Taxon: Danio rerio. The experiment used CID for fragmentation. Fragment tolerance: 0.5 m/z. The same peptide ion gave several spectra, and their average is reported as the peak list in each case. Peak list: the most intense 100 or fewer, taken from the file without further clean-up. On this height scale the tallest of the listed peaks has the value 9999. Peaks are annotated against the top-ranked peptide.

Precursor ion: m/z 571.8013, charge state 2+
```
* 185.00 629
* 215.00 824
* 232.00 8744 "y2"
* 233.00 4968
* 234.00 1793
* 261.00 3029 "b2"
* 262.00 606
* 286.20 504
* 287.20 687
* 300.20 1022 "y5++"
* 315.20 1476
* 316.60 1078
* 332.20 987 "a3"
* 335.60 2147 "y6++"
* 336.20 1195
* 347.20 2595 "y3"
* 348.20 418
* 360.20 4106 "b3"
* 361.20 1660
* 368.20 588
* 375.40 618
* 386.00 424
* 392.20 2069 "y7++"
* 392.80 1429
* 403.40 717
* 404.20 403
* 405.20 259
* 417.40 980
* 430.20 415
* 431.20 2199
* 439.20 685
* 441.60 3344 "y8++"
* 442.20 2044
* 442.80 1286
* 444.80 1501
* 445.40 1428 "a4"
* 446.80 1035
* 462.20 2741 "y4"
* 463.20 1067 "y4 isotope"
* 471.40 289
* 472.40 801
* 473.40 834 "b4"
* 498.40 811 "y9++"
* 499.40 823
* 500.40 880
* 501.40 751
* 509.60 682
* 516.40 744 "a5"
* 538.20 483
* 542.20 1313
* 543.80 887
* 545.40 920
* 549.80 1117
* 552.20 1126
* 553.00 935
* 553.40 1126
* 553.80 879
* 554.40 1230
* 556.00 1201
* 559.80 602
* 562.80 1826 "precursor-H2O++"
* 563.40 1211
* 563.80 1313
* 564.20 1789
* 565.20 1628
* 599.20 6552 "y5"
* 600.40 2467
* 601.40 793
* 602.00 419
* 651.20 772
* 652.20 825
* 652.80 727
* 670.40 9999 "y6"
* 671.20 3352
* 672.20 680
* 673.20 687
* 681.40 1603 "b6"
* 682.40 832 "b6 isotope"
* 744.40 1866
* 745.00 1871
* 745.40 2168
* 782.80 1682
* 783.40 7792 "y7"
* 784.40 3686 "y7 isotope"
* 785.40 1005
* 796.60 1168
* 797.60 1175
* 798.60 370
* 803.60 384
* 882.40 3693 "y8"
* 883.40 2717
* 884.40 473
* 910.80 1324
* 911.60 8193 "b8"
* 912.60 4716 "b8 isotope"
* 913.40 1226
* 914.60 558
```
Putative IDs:
1) FLVIAHDDGR (prob. 0.99)
Molecular formula: C51H79N15O15
Calculated mass: 1141.5880 Da
Matched intensity: 51%
Cleavages seen: 8 of 9
Residues whose order the peaks leave open: G9-R10